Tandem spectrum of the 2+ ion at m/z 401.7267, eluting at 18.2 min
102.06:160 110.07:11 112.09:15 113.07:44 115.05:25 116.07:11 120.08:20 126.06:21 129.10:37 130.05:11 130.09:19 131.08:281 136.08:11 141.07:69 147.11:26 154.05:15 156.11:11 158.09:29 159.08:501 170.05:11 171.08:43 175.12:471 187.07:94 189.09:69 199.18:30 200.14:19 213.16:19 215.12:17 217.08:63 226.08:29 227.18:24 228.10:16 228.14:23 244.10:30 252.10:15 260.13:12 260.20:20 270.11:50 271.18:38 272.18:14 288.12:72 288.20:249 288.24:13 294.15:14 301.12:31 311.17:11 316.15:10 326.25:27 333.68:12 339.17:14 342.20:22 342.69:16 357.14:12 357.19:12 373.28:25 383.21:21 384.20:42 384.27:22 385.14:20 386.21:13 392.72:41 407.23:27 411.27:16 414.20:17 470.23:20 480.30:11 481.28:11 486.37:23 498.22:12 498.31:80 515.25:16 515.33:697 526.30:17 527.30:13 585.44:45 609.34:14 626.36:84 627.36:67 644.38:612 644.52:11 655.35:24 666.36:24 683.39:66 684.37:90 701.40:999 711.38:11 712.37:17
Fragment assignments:
175.12  y(1)+
288.20  y(2)+
515.33  y(4)+
644.38  y(5)+
701.40  y(6)+
159.08  b(2)+
288.12  b(3)+
515.25  b(5)+
158.09  y(1)-NH3+
271.18  y(2)-NH3+
384.27  y(3)-NH3+
498.31  y(4)-NH3+
626.36  y(5)-H2O+
627.36  y(5)-NH3+
683.39  y(6)-H2O+
684.37  y(6)-NH3+
342.20  y(6)-H2O++
141.07  b(2)-H2O+
270.11  b(3)-H2O+
385.14  b(4)-NH3+
498.22  b(5)-NH3+
131.08  a(2)+
260.13  a(3)+
392.72  precursor-H2O++
187.07  internal GE
199.18  internal LL-CO
200.14  internal NL-CO
226.08  internal EN-H2O
227.18  internal LL
228.14  internal NL
244.10  internal EN
301.12  internal GEN
414.20  internal GENL
102.06  imm E
112.09  imm R-NH3
Candidate peptides:
  TGENLLR (very high)
Formula: C33H59N11O12
Theoretical neutral mass: 801.4345 Da
Explained intensity: 83%
Backbone bonds with an ion: 5 of 6
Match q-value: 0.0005
Protein: Small ribosomal subunit protein uS4 (rpsD, A0A8S0XVB0)
Position in protein: 89-95
Taxon: Acididesulfobacillus acetoxydans
Precursor neutral mass: 801.439 Da
Specificity: one end was not made by the enzyme
Stretches of unproven order: N4-L5

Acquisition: The sample derives from Acididesulfobacillus acetoxydans. The sample: strain: DSM 29876; material: cells; medium: anoxic basal medium with glycerol and yeast extract; time: mid-exponential phase; treatment: nitrate as electron acceptor (20 mM nitrate). Protease used: trypsin. The instrument was Orbitrap Exploris 480, and the fragmentation method was HCD.